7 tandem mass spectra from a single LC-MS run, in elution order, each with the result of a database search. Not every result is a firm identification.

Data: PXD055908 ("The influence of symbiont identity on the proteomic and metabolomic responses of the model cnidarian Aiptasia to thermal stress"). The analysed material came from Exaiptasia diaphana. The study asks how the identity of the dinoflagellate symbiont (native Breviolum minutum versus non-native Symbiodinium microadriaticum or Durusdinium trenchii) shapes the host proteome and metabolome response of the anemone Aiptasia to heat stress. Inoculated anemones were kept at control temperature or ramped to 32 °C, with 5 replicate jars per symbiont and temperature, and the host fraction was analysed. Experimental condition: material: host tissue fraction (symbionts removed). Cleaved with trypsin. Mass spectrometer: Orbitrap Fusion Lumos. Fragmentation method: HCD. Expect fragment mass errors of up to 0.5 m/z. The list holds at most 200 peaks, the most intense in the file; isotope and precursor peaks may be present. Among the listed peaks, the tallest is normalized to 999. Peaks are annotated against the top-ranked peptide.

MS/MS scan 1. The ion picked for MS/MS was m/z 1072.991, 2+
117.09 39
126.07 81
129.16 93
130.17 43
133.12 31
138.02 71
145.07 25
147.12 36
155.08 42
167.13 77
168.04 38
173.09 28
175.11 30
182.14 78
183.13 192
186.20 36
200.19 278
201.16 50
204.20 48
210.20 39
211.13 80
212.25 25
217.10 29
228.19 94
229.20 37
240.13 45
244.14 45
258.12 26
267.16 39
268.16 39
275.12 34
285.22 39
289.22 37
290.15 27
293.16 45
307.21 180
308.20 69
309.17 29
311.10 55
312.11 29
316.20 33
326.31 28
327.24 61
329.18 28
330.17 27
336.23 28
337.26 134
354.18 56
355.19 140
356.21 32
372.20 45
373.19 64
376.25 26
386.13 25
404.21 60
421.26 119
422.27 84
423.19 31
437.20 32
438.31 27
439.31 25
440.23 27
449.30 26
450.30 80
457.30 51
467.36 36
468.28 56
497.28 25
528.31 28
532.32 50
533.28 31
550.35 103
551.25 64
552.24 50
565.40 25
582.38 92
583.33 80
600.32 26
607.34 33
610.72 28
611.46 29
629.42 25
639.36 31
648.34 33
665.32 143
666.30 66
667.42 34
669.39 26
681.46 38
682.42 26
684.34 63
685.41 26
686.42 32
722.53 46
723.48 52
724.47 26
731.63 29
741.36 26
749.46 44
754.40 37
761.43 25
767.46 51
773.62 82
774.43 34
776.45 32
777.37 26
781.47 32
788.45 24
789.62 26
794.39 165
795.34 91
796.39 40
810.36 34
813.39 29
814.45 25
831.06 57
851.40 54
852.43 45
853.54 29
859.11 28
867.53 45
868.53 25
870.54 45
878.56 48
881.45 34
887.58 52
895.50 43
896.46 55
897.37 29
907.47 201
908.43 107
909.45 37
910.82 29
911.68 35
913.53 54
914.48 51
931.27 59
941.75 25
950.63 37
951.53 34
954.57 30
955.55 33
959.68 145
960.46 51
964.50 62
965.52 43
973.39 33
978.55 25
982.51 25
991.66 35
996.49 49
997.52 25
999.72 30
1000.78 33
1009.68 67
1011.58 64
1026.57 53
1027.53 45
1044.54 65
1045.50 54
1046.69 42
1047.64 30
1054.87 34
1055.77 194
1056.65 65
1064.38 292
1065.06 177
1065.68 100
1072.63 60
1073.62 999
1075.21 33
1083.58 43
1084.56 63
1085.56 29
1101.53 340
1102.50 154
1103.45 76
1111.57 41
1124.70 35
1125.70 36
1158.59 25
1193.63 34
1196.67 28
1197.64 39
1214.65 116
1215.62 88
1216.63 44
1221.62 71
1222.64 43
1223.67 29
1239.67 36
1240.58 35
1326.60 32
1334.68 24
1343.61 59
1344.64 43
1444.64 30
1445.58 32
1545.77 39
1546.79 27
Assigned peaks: 147.12 = y1 +K, 307.21 = y2 +C(+57.02), 421.26 = y3 +N, 550.35 = y4 +E, 665.32 = y5 +D, 794.39 = y6 +E, 907.47 = y7 +L, 1101.53 = y8 +H(+57.02), 1214.65 = y9 +L, 1343.61 = y10 +E, 1444.64 = y11 +T, 1545.77 = y12 +T, 959.68 = y16++, 228.19 = b2 +QV, 285.22 = b3 +G, 372.20 = b4 +S, 600.32 = b6 +LD, 1044.54 = b10, 129.16 = y1-H2O, 289.22 = y2-H2O, 404.21 = y3-NH3, 532.32 = y4-H2O, 648.34 = y5-NH3, 1326.60 = y10-NH3, 210.20 = b2-H2O, 211.13 = b2-NH3, 267.16 = b3-H2O, 354.18 = b4-H2O, 355.19 = b4-NH3, 467.36 = b5-H2O, 468.28 = b5-NH3, 582.38 = b6-H2O, 684.34 = b7-NH3, 913.53 = b9-H2O, 1026.57 = b10-H2O, 1221.62 = b11-NH3, 1334.68 = b12-NH3, 200.19 = a2, 457.30 = a5, 1064.38 = precursor-H2O++, 356.21 = b4-NH3 M+1, 666.30 = y5 M+1, 685.41 = b7-NH3 M+1, 795.34 = y6 M+1, 908.43 = y7 M+1, 1045.50 = b10 M+1, 1102.50 = y8 M+1, 1215.62 = y9 M+1, 1222.64 = b11-NH3 M+1, 1344.64 = y10 M+1, 1445.58 = y11 M+1, 1546.79 = y12 M+1
Plausible peptides:
* QVGSLDTTELH(+57.02)LEDENC(+57.02)K (leaning)

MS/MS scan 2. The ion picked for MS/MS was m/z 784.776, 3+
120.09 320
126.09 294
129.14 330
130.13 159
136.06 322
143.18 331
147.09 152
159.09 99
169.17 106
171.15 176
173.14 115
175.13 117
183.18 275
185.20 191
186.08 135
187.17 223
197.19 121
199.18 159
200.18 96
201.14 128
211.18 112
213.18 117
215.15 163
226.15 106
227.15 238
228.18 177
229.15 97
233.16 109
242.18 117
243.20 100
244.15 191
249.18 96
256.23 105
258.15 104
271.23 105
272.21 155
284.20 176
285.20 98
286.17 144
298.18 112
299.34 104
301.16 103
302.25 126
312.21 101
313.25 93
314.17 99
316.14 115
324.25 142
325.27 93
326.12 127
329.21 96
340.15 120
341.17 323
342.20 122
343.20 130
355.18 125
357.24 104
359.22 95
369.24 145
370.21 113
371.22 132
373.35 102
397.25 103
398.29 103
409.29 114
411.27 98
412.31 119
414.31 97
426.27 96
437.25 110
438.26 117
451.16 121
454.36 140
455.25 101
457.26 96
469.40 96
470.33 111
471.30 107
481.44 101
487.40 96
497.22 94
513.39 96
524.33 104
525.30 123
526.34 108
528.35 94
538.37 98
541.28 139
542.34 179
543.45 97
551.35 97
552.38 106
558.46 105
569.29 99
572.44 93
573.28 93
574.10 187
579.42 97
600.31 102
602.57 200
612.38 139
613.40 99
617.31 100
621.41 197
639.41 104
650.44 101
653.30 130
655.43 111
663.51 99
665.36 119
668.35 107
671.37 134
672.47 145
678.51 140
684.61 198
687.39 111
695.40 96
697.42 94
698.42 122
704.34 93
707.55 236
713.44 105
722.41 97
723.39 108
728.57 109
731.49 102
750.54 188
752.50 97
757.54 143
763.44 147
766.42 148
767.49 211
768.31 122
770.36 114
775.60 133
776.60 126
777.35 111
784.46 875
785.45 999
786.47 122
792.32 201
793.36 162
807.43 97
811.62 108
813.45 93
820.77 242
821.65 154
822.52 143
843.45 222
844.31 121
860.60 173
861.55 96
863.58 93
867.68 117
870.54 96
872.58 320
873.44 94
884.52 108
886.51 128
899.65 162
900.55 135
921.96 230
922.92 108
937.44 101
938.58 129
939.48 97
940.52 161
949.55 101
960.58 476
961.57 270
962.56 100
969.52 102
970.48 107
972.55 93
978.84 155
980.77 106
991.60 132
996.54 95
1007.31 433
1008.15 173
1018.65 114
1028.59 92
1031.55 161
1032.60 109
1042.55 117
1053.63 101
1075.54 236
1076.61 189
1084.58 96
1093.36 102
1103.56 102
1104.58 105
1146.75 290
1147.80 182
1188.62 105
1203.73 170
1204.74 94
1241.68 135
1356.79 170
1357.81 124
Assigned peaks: 147.09 = y1 +K, 684.61 = y6, 1146.75 = y10, 1356.79 = y12 +PI, 792.32 = y14++ +PE, 671.37 = b7, 770.36 = b8 +V, 766.42 = b15++, 1103.56 = b21++, 129.14 = y1-H2O, 215.15 = a3, 996.54 = b10 or b19++, 1147.80 = y10 M+1, 1357.81 = y12 M+1
Plausible peptides:
* (+57.02)-GAGLDVTVPEPIPLDHPLLTLK (leaning)
* GAGLD(+57.02)VTVPEPIPLDHPLLTLK (doubtful)

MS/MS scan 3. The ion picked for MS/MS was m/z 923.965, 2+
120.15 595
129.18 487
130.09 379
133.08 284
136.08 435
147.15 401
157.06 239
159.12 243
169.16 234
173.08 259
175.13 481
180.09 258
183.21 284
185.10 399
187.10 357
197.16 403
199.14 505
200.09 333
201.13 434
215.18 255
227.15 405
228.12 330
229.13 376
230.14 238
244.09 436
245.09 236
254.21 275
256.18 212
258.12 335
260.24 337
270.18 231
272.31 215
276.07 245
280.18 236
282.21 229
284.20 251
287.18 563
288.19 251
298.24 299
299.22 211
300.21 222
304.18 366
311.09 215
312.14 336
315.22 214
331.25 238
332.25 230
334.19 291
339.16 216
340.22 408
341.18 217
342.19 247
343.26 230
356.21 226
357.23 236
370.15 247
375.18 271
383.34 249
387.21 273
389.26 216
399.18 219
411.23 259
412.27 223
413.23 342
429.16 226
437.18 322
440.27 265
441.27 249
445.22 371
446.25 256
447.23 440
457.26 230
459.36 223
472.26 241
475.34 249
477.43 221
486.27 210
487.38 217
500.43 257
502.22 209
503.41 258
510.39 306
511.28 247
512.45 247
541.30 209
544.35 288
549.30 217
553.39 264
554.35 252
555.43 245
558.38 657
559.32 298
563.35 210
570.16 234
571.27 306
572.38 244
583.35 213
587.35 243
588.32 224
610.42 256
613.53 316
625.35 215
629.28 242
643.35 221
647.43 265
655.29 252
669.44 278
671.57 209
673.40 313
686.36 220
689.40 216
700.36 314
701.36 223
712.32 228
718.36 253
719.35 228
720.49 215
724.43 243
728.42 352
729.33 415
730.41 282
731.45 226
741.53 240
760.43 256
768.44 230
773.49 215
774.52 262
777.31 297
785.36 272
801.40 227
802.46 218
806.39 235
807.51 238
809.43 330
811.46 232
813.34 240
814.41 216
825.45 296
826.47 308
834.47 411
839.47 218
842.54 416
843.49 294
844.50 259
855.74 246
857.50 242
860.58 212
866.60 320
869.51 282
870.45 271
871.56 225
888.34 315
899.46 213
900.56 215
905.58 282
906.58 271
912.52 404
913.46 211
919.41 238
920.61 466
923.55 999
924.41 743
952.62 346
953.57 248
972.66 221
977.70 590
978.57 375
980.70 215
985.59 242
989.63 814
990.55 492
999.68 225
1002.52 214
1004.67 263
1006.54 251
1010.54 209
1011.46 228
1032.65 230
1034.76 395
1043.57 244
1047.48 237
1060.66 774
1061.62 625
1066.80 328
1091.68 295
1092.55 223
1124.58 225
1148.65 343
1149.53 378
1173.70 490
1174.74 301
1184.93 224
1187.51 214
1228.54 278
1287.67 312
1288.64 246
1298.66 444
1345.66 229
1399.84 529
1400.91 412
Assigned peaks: 147.15 = y1 +K, 260.24 = y2 +I, 331.25 = y3 +A, 445.22 = y4 +N, 558.38 = y5 +I, 671.57 = y6 +I, 728.42 = y7 +G, 842.54 = y8 +N, 989.63 = y9 +F, 1060.66 = y10 +A, 1173.70 = y11 +L, 587.35 = y11++, 1399.84 = y13 +PE, 866.60 = y16++ +GDC(+57.02), 287.18 = b4, 447.23 = b5 +C(+57.02), 129.18 = y1-H2O, 429.16 = b5-H2O, 655.29 = b7-H2O, 839.47 = b9-H2O, 120.15 = F immonium, 559.32 = y5 M+1, 990.55 = y9 M+1, 1061.62 = y10 M+1, 1174.74 = y11 M+1, 1400.91 = y13 M+1
Plausible peptides:
* GGGDC(+57.02)PELAFNGIINAIK picked at isotope +1 (confident)

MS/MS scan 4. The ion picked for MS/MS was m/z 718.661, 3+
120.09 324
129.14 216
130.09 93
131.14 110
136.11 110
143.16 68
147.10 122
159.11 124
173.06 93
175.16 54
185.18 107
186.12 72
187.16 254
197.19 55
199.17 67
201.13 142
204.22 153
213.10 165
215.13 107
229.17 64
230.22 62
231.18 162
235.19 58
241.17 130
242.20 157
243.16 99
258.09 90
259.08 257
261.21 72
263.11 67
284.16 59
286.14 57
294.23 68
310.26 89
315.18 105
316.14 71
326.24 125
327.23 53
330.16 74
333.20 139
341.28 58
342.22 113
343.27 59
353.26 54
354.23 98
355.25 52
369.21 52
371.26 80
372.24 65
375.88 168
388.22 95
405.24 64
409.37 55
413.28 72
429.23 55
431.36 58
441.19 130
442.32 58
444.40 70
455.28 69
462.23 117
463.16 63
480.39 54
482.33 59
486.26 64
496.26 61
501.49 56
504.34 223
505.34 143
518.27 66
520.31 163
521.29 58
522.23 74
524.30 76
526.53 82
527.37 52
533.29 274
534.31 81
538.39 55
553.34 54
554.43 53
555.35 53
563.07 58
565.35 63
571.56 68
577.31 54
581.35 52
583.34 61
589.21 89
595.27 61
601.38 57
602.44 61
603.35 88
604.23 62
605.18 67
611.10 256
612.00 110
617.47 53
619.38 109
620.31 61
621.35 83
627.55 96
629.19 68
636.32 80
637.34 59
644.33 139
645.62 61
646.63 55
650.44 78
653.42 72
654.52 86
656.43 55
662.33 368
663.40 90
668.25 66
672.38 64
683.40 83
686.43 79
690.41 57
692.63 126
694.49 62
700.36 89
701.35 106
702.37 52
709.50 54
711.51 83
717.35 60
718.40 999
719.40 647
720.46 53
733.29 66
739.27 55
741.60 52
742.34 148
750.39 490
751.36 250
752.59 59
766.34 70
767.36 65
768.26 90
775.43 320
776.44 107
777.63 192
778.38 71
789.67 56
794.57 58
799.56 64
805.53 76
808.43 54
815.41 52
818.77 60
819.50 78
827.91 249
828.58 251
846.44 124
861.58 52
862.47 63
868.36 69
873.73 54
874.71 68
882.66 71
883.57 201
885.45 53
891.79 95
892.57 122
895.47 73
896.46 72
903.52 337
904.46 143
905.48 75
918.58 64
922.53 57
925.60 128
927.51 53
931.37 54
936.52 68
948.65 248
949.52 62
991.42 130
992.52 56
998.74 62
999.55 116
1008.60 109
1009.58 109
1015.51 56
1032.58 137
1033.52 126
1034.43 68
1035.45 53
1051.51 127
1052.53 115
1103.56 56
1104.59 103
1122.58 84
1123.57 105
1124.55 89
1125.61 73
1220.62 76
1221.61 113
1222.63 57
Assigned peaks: 147.10 = y1 +K, 204.22 = y2 +G, 333.20 = y3 +E, 462.23 = y4 +E, 533.29 = y5 +A, 662.33 = y6 +E, 775.43 = y7 +L, 846.44 = y8 +A, 903.52 = y9 +G, 1032.58 = y10 +E, 1103.56 = y11 +A, 777.63 = y15++, 827.91 = y16++ +T, 948.65 = y18++ +LQ, 259.08 = b2 +EE, 601.38 = b5 +LQT, 672.38 = b6 +A, 1051.51 = b9 +VEE(+21.98), 1122.58 = b10 +A, 129.14 = y1-H2O, 354.23 = b3-H2O, 583.34 = b5-H2O, 231.18 = a2, 644.33 = y6-H2O or a6, 534.31 = y5 M+1, 663.40 = y6 M+1, 776.44 = y7 M+1, 904.46 = y9 M+1
Plausible peptides:
* EELQTAVEEAEGALEAEEGK, carrying a sodium ion in place of a proton (+21.982 Da) at an undetermined site (fairly confident)

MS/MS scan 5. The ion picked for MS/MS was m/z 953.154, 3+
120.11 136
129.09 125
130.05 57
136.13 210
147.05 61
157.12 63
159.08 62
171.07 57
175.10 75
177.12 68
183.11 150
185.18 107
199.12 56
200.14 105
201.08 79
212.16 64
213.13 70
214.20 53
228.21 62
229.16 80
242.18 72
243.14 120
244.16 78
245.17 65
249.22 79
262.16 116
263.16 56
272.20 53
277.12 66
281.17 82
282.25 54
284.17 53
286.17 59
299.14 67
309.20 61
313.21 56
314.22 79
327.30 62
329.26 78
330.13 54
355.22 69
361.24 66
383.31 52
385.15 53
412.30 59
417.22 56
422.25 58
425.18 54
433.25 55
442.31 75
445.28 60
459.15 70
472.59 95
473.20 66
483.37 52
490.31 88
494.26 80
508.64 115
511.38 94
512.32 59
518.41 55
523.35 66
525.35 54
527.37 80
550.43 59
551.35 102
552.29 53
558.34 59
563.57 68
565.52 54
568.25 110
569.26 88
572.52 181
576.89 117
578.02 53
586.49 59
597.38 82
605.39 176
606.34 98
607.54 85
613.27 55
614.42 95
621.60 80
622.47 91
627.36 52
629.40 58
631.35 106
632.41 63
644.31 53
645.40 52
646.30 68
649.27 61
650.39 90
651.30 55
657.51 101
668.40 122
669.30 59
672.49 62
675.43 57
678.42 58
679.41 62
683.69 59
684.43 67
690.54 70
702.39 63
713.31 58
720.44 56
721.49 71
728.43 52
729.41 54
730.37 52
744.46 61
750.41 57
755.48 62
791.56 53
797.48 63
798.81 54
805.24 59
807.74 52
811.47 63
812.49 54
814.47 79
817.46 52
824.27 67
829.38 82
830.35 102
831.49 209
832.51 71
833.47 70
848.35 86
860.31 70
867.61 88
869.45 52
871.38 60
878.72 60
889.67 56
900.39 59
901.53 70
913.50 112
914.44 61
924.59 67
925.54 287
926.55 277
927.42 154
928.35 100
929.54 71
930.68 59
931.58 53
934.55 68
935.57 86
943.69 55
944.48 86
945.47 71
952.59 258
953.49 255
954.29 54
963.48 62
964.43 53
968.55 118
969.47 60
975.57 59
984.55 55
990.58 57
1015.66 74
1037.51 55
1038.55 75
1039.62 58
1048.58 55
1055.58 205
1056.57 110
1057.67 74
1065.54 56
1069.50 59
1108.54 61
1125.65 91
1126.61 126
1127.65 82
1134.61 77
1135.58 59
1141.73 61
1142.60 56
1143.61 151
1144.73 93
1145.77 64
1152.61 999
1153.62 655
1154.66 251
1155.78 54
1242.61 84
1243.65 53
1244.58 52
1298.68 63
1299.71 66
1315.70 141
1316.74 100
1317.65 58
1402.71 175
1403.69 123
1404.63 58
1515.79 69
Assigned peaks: 175.10 = y1 +R, 272.20 = y2 +P, 329.26 = y3 +G, 442.31 = y4 +I, 605.39 = y5 +Y, 720.44 = y6 +D, 867.61 = y7 +F, 968.55 = y8 +T, 1055.58 = y9 +S, 1152.61 = y10 +P, 576.89 = y10++, 1315.70 = y11 +Y, 1402.71 = y12 +S, 1515.79 = y13 +I, 243.14 = b2 +NK, 314.22 = b3 +A, 597.38 = b6 +PDA, 668.40 = b7 +A, 831.49 = b8 +Y, 944.48 = b9 +L, 1015.66 = b10 +A, 1143.61 = b11 +Q, 572.52 = b11++, 1242.61 = b12 +V, 1037.51 = y9-H2O, 1134.61 = y10-H2O, 650.39 = b7-H2O, 1125.65 = b11-H2O, 1126.61 = b21++ or b11-NH3, 120.11 = F immonium, 136.13 = Y immonium, 669.30 = b7 M+1, 832.51 = b8 M+1, 969.47 = y8 M+1, 1056.57 = y9 M+1, 1144.73 = b11 M+1, 1153.62 = y10 M+1, 1243.65 = b12 M+1, 1316.74 = y11 M+1, 1403.69 = y12 M+1
Plausible peptides:
* NKAPDAAYLAQVVISYPSTFDYIGPR picked at isotope +1 (confident)

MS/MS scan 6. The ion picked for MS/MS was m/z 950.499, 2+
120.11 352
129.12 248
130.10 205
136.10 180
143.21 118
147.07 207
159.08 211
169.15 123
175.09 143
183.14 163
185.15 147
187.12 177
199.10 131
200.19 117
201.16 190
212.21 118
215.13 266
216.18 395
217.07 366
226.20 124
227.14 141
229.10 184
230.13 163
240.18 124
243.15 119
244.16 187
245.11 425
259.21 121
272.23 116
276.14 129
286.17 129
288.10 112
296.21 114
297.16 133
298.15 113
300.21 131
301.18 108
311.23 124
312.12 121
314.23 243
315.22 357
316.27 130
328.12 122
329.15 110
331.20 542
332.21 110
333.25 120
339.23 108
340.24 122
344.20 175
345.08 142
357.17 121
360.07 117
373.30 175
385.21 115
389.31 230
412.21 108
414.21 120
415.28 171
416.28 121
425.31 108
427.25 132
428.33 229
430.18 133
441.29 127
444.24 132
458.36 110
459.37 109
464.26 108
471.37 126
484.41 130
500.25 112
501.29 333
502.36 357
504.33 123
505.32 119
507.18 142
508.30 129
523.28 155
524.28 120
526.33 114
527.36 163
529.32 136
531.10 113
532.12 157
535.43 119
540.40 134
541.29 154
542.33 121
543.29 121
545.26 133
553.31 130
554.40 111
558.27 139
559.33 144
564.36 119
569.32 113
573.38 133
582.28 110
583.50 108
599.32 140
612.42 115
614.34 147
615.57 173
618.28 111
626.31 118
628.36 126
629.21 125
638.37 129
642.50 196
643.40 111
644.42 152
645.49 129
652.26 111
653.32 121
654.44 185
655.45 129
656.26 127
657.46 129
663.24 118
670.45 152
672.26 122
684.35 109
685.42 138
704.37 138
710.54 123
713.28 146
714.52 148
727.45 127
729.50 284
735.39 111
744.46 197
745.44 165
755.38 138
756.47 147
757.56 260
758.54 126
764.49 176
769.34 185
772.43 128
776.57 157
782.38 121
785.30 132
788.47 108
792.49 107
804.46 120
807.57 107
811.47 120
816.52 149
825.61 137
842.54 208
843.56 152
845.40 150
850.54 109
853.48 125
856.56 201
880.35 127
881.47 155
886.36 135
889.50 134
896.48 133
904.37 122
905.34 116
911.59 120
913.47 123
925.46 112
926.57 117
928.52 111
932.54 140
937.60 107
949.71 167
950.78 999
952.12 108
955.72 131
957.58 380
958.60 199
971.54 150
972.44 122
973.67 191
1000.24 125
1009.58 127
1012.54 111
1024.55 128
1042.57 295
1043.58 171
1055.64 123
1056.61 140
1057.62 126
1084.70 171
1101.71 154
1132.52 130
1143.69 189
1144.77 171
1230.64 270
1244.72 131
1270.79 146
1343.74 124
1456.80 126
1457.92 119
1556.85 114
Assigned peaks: 147.07 = y1 +K, 276.14 = y2 +E, 389.31 = y3 +I, 502.36 = y4 +L, 615.57 = y5 +L, 744.46 = y6 +E, 843.56 = y7 +V, 971.54 = y8 +Q, 1042.57 = y9 +A, 1270.79 = y11 +DL, 1456.80 = y13 +GQ(+0.98), 216.18 = b2 +SQ, 331.20 = b3 +D, 444.24 = b4 +I, 501.29 = b5 +G, 129.12 = y1-H2O, 259.21 = y2-NH3, 199.10 = b2-NH3, 427.25 = b4-NH3, 1043.58 = y9 M+1, 1457.92 = y13 M+1
Plausible peptides:
* SQDIGQ(+0.98)DLAQVELLIEK (confident)

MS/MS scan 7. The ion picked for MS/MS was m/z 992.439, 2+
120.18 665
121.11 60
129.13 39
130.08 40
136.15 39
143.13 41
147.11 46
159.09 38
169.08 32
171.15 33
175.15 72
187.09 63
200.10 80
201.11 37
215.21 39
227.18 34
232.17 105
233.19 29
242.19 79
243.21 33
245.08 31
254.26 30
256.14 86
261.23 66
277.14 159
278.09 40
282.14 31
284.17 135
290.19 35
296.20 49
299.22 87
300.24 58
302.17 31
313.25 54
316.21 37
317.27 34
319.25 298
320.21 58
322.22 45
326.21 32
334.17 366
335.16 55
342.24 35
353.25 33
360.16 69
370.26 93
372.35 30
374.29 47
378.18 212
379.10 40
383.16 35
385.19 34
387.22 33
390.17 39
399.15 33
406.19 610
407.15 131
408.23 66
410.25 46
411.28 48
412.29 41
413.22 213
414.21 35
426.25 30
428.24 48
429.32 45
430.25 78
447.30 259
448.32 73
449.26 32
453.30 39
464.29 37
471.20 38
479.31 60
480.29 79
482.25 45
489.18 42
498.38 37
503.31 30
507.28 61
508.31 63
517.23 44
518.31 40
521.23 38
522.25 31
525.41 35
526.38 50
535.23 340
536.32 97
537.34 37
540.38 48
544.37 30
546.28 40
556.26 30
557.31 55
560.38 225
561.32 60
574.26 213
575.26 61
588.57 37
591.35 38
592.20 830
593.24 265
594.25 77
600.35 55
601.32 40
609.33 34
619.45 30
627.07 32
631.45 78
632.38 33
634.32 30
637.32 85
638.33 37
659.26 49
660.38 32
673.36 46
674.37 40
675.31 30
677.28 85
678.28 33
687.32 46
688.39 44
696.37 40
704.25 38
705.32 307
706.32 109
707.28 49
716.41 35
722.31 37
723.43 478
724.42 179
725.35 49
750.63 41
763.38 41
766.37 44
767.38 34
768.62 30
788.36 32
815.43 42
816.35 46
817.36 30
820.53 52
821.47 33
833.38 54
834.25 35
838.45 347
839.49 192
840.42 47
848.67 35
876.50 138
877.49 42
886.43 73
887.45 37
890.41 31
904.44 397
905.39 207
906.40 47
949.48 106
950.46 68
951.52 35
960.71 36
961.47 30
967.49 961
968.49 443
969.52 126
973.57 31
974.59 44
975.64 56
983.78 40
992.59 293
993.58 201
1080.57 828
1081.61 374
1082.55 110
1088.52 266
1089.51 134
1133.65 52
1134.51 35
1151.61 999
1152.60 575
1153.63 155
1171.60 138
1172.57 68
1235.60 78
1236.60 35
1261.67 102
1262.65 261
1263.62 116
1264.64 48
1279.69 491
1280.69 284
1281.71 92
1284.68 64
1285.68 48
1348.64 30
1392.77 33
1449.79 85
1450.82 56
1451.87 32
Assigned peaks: 175.15 = y1 +R, 232.17 = y2 +G, 319.25 = y3 +S, 447.30 = y4 +Q, 560.38 = y5 +L, 723.43 = y6 +Y, 838.45 = y7 +D, 967.49 = y8 +E, 1080.57 = y9 +I, 1151.61 = y10 +A, 1279.69 = y11 +Q, 1392.77 = y12 +L, 1449.79 = y13 +G, 406.19 = b3 +C(+39.99)DF, 535.23 = b4 +E, 592.20 = b5 +G, 705.32 = b6 +L, 833.38 = b7 +Q, 904.44 = b8 +A, 215.21 = y2-NH3, 302.17 = y3-NH3, 430.25 = y4-NH3, 949.48 = y8-H2O, 1133.65 = y10-H2O, 1262.65 = y11-NH3, 517.23 = b4-H2O, 574.26 = b5-H2O, 687.32 = b6-H2O, 815.43 = b7-H2O, 816.35 = b7-NH3, 886.43 = b8-H2O, 378.18 = a3, 677.28 = a6, 1261.67 = y11-H2O or b11, 120.18 = F immonium, 136.15 = Y immonium, 407.15 = b3 M+1, 448.32 = y4 M+1, 536.32 = b4 M+1, 561.32 = y5 M+1, 575.26 = b5-H2O M+1, 593.24 = b5 M+1, 706.32 = b6 M+1, 724.42 = y6 M+1, 817.36 = b7-NH3 M+1, 834.25 = b7 M+1, 839.49 = y7 M+1, 905.39 = b8 M+1, 968.49 = y8 M+1, 1081.61 = y9 M+1, 1152.60 = y10 M+1, 1263.62 = y11-NH3 M+1, 1280.69 = y11 M+1, 1450.82 = y13 M+1
Plausible peptides:
* C(+39.99)DFEGLQAIEDYLQSGR (leaning)